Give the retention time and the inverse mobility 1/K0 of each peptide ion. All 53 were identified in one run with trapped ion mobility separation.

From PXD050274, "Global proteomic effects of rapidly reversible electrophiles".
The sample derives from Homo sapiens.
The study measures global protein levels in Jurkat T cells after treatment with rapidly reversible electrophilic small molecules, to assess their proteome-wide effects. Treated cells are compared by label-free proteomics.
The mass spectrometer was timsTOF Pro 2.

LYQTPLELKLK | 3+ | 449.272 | 32.4 min | 0.748
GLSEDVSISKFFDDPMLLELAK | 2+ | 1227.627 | 50.6 min | 1.266
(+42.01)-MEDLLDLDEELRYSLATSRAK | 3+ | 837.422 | 51.0 min | 1.048
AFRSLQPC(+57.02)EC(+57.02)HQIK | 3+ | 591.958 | 20.9 min | 0.852
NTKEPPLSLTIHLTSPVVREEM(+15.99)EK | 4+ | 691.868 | 32.2 min | 0.963
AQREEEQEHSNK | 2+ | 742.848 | 28.8 min | 0.982
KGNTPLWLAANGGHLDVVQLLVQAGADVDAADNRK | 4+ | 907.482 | 47.9 min | 1.115
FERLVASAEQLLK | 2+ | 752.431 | 35.8 min | 1.066
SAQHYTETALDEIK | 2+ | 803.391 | 26.8 min | 1.041
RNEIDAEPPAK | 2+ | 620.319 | 17.3 min | 0.873
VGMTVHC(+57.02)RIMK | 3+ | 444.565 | 20.2 min | 0.723
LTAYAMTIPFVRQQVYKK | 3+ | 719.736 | 35.7 min | 0.950
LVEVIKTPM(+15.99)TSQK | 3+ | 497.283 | 23.9 min | 0.792
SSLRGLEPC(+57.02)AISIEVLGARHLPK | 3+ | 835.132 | 36.1 min | 1.064
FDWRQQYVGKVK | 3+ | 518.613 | 27.1 min | 0.787
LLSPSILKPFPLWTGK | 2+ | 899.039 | 45.0 min | 1.142
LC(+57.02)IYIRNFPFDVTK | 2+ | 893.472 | 41.2 min | 1.118
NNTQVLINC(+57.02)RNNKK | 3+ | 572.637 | 16.1 min | 0.786
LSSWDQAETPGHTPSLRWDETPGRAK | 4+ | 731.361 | 29.2 min | 0.937
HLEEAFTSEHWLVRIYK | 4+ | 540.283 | 34.4 min | 0.776
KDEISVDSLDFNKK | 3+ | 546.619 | 27.7 min | 0.822
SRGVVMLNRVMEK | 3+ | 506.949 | 25.1 min | 0.810
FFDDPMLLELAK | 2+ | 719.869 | 46.3 min | 0.984
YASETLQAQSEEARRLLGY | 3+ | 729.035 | 36.7 min | 0.885
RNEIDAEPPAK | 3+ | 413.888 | 17.3 min | 0.750
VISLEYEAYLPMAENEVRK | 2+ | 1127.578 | 40.1 min | 1.252
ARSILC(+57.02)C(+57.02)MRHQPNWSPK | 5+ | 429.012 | 24.4 min | 0.744
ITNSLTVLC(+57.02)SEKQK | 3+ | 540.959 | 25.9 min | 0.850
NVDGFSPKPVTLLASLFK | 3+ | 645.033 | 48.4 min | 0.922
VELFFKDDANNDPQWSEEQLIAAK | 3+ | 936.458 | 39.5 min | 0.993
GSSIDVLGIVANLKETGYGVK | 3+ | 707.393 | 44.8 min | 0.941
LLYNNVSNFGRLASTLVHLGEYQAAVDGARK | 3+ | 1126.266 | 46.2 min | 1.245
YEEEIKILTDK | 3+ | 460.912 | 29.0 min | 0.734
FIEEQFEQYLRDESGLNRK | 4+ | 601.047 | 38.3 min | 0.822
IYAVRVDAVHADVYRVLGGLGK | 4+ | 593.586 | 38.4 min | 0.851
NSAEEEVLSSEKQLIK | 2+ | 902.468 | 32.0 min | 1.180
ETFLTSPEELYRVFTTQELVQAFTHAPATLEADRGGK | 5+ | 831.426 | 51.3 min | 1.004
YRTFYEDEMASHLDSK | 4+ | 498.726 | 28.3 min | 0.793
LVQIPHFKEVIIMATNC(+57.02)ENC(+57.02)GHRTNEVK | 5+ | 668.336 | 34.5 min | 0.889
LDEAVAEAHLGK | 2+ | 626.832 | 23.5 min | 0.969
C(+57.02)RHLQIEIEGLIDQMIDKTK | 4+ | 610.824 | 44.1 min | 0.890
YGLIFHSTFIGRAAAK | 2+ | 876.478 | 31.9 min | 1.131
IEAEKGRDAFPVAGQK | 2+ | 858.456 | 20.6 min | 1.054
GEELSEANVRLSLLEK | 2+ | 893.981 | 33.9 min | 1.134
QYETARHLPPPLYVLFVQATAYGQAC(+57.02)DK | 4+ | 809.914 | 47.3 min | 1.046
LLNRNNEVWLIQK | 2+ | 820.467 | 31.3 min | 1.059
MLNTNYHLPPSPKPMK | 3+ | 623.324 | 26.3 min | 0.858
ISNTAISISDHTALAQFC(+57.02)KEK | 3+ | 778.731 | 30.9 min | 1.023
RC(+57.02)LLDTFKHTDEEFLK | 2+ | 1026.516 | 32.6 min | 1.182
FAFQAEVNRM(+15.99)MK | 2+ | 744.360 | 28.1 min | 1.047
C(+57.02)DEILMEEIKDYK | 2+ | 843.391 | 34.2 min | 1.118
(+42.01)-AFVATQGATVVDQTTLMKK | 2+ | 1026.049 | 39.2 min | 1.272
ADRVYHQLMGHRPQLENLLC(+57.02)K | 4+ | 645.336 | 29.5 min | 0.904